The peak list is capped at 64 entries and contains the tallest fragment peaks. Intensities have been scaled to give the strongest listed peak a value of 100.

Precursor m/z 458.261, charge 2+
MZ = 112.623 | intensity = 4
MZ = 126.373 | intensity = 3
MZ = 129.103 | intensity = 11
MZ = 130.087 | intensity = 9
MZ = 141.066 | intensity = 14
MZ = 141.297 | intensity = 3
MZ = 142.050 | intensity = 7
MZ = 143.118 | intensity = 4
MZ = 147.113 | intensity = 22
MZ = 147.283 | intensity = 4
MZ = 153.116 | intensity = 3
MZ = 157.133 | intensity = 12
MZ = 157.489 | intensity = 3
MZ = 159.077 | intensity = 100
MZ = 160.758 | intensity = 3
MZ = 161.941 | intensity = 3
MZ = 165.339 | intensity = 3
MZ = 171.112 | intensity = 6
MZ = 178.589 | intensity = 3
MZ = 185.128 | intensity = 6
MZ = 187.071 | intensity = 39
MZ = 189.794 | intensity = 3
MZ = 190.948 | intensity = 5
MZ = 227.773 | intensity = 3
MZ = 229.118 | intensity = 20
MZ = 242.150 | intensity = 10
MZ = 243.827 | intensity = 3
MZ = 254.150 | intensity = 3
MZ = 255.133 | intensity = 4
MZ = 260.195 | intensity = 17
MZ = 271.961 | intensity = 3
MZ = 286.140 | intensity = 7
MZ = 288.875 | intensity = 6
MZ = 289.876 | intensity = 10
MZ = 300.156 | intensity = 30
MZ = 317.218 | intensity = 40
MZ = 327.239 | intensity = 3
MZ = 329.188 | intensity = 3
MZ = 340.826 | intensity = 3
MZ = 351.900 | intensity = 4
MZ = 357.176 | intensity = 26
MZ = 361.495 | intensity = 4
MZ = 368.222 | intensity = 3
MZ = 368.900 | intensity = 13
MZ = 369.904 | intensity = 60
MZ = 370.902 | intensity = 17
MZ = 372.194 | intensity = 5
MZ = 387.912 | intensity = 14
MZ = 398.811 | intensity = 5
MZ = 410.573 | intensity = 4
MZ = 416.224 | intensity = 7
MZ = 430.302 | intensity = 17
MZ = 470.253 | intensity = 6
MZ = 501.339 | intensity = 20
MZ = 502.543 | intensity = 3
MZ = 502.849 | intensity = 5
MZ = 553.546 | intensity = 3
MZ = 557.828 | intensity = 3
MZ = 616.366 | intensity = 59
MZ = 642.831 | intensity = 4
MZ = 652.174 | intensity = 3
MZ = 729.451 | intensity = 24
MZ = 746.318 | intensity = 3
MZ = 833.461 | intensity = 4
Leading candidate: DALDALGLK
Est. probability: 0.99
Next best: nothing close
Mods: none; Calculated monoisotopic mass: 914.5073 Da; Matched intensity: 63%; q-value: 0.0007; Source protein: DNA-directed RNA polymerases I, II, and III subunit RPABC5 (POLR2L, P62875); Location: 33-41; Observed mass: 914.507 Da; Order not shown by the fragments: D1-A2
Fragment matches: {"129.103": "y1-H2O", "130.087": "y1-NH3", "143.118": "internal LG-CO", "147.113": "y1", "157.133": "internal AL-CO", "159.077": "a2", "171.112": "internal LG", "185.128": "internal AL", "187.071": "b2", "229.118": "internal LD", "242.150": "internal ALG", "260.195": "y2", "300.156": "b3", "317.218": "y3", "357.176": "internal DALG", "430.302": "y4", "501.339": "y5", "616.366": "y6", "729.451": "y7"}

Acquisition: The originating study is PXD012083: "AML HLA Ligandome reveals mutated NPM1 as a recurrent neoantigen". Organism(s): Homo sapiens. Conditions of this sample: material: peripheral blood mononuclear cells; clinical group: acute myeloid leukemia; extract: HLA-bound peptides (immunoprecipitation). A protease was not used on the sample before the peptides were measured. MS/MS fragmentation: HCD.